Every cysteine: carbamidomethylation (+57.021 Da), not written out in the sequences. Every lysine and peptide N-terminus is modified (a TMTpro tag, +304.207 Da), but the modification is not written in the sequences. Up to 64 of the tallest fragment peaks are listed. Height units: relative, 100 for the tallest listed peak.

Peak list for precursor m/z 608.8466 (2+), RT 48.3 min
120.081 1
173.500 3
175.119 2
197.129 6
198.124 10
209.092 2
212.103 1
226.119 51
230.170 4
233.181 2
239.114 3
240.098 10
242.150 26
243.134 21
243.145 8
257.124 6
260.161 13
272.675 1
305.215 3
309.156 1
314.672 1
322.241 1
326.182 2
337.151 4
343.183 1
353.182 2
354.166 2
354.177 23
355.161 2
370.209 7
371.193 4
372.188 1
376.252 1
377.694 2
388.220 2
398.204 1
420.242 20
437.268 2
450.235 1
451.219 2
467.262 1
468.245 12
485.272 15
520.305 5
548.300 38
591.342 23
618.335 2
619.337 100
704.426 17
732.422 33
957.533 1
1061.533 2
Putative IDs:
#1 DQAIPQQL | 99%
Chemical formula: C47[13C]7H90N12[15N]2O17 | Share of listed intensity explained: 85% | Cleavages seen: 6 of 7 | Protein match: Stum, mechanosensory transduction mediator homolog (Stum, A0ABK0L417) | Protein's organism: Rattus norvegicus
Peak annotations:
mz,ion
198.124,int(PQ-CO)
226.119,int(PQ)
242.150,y2-H2O
243.134,y2-NH3
257.124,int(QQ)
260.161,y2
305.215,whole tag
354.177,int(PQQ)
370.209,y3-H2O
371.193,y3-NH3
388.220,y3
420.242,b1
467.262,y4-H2O
468.245,y4-NH3
485.272,y4
520.305,a2
548.300,b2
591.342,a3
619.337,b3
704.426,a4
732.422,b4
957.533,b6

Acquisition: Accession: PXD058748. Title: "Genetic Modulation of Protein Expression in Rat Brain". Biological source: Rattus norvegicus. Digestion enzyme: trypsin. The spectra come from Orbitrap Fusion, and fragmentation was by HCD.